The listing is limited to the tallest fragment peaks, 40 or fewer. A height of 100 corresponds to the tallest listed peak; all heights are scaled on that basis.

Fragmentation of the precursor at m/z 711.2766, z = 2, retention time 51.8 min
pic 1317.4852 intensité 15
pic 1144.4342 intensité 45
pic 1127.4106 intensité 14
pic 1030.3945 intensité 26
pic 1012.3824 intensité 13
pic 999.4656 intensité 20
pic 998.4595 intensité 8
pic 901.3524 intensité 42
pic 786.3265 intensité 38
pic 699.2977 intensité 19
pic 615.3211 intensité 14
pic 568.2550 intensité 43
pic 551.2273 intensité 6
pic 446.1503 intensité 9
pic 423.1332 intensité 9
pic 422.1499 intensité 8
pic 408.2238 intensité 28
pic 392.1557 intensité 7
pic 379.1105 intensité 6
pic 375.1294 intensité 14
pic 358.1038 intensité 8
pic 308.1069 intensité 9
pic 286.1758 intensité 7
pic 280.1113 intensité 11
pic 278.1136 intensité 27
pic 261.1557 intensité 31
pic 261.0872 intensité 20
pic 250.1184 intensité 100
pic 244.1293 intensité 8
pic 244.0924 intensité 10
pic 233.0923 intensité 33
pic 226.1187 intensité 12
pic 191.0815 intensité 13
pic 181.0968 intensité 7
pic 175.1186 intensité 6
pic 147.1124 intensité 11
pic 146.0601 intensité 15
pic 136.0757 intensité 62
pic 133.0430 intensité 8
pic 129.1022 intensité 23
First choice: NYNEDSMC[+57.0215]FNK - 0.99
Elemental formula: C58H84N16O22S2
Share of listed intensity explained: 79%
Backbone bonds with an ion: 9 of 10
Precursor neutral mass: 1420.539 Da
Stretches of unproven order: N1-Y2
Annotation: 147.1124 [y1] | 261.1557 [y2] | 408.2238 [y3] | 568.2550 [y4] | 699.2977 [y5] | 786.3265 [y6] | 901.3524 [y7] | 1030.3945 [y8] | 1144.4342 [y9] | 278.1136 [b2] | 392.1557 [b3] | 129.1022 [y1-H2O] | 244.1293 [y2-NH3] | 551.2273 [y4-NH3] | 1012.3824 [y8-H2O] | 1127.4106 [y9-NH3] | 261.0872 [b2-NH3] | 375.1294 [b3-NH3] | 250.1184 [a2] | 244.0924 [NE internal] | 280.1113 [C[+57.0215]F-CO internal] | 308.1069 [C[+57.0215]F internal] | 379.1105 [SMC[+57.0215] internal] | 422.1499 [C[+57.0215]FN internal] | 446.1503 [NEDS internal] | 133.0430 [imm C(cam)] | 136.0757 [imm Y]

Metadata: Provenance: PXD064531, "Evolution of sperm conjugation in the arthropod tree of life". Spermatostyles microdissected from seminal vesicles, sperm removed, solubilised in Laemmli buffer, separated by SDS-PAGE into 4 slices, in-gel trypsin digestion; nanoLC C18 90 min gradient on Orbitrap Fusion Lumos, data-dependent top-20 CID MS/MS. For digestion, trypsin was used. Data were collected on Orbitrap Fusion Lumos.